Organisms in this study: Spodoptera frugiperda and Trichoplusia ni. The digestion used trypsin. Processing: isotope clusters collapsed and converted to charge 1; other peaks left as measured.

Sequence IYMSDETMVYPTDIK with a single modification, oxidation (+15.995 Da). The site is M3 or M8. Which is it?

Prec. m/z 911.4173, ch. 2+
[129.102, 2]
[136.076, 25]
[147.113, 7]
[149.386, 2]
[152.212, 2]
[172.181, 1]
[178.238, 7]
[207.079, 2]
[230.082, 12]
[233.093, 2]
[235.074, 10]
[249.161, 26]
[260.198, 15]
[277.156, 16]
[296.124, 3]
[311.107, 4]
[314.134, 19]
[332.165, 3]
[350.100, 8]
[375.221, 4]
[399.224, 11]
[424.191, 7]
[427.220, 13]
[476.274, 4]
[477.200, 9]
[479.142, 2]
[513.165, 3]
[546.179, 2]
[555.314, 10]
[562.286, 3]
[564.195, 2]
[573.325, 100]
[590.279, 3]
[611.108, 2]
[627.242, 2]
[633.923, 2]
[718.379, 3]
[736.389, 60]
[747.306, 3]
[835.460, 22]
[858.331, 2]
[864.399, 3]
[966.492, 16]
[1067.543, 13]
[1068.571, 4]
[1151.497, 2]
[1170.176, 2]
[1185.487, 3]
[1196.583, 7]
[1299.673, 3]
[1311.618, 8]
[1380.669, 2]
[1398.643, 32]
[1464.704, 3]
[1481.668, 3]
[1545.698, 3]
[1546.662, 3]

Result: site M3, IYM[Oxidation]SDETMVYPTDIK. The observation of y8 at 966.492, y9 at 1067.543 and y12 at 1398.643 is consistent with M3 and inconsistent with M8.

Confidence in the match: 0.99
Fragment ions:
129.10 → y1-18
136.08 → Y immonium
147.11 → y1
207.08 → M[Oxidation]S-28 internal
235.07 → M[Oxidation]S internal
249.16 → a2
260.20 → y2
277.16 → b2
296.12 → PTD-18 internal
311.11 → YM[Oxidation] internal
314.13 → PTD internal
332.17 → TMV internal
350.10 → M[Oxidation]SD internal
375.22 → y3
424.19 → b3
427.22 → PTDI internal
476.27 → y4
477.20 → YPTD internal
479.14 → M[Oxidation]SDE internal
513.17 → YM[Oxidation]SD internal
555.31 → y5-18
573.33 → y5
590.28 → y10-17^2
718.38 → y6-18
736.39 → y6
835.46 → y7
966.49 → y8
1067.54 → y9
1196.58 → y10
1311.62 → y11
1398.64 → y12
1545.70 → y13